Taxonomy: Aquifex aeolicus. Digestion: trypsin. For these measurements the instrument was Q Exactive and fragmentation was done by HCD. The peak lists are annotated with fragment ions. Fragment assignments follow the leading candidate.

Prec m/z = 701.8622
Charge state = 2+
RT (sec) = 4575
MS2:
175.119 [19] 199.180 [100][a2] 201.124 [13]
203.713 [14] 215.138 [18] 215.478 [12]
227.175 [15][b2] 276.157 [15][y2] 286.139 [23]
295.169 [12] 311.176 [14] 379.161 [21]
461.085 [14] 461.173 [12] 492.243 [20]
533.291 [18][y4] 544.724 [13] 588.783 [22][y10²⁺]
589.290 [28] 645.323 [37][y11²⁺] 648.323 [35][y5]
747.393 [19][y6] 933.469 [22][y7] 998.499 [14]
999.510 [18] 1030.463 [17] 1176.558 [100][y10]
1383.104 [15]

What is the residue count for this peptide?
Length: 12 residues.

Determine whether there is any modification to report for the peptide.
No modifications to list.

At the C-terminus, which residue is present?
It is lysine (K).

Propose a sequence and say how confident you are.
LIGGEWVDKEEK
Certainty: 0.99
Next best: -